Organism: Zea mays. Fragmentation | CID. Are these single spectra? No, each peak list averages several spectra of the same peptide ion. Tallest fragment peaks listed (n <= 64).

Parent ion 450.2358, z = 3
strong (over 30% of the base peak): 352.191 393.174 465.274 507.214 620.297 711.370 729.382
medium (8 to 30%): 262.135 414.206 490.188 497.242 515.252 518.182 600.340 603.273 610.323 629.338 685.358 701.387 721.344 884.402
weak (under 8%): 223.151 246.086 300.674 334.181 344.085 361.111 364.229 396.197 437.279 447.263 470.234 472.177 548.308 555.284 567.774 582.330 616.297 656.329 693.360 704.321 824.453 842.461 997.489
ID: TLHLYTLNMDK
Confidence: 0.99
Protein match: Methylenetetrahydrofolate reductase (NADH) 1 (Q9SE94) | Residues: 281-291
What each peak is: internal NM = 246.086 | y(2) = 262.135 | b(3)-18 = 334.181 | b(3) = 352.191 | internal NMD = 361.111 | internal LHL = 364.229 | y(3) = 393.174 | internal HLY = 414.206 | a(4) = 437.279 | b(4)-18 = 447.263 | b(4) = 465.274 | y(4)-17 = 490.188 | y(4) = 507.214 | internal HLYT = 515.252 | y(9)^2 = 567.774 | y(5)-17 = 603.273 | b(5)-18 = 610.323 | y(5) = 620.297 | a(6) = 701.387 | y(6)-17 = 704.321 | b(6)-18 = 711.370 | y(6) = 721.344 | b(6) = 729.382 | b(7)-18 = 824.453 | b(7) = 842.461 | y(7) = 884.402 | y(8) = 997.489